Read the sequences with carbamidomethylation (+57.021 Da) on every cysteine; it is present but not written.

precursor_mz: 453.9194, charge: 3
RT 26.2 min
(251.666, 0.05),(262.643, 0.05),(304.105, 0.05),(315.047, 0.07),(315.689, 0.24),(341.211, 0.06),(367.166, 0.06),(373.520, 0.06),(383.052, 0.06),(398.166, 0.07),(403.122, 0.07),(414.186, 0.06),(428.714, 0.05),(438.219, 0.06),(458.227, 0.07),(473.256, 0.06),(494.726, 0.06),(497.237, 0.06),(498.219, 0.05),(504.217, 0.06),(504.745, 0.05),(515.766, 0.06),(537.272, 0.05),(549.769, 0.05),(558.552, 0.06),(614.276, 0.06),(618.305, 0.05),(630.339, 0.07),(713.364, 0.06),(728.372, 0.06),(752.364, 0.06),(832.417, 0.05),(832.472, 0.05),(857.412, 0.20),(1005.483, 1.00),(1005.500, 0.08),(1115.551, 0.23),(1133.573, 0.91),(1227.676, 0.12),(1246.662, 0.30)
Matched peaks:
315.689 y5++
1005.483 y8
1133.573 y9
1246.662 y10
728.372 y6-NH3
857.412 y7-NH3
428.714 y7-H2O++
494.726 y8-NH3++
1115.551 y9-H2O
713.364 b6-NH3
Sequence: LLKMEDELRGR
Confidence: 90%
Mods: none
Elemental formula: C57H102N18O18S
Calculated monoisotopic mass: 1358.7340 Da
Error: +1.7 ppm
Bonds covered: 4 of 10
Protein: Chaperone protein ClpB (clpB, Q9A9T4)
Protein's organism: Caulobacter vibrioides
Observed mass: 1358.736 Da

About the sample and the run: Sample from Caulobacter vibrioides NA1000. Washed cell pellets lysed by pressure disruption with 0.01% SDS; FASP with DTT/iodoacetamide and overnight trypsin digestion; nanoElute C18 25 cm nano-LC coupled to timsTOF Pro, DDA-PASEF, Mascot search. Sample details: strain: NA1000; material: whole cells. The proteins had been digested by trypsin. Instrument for these spectra: timsTOF Pro.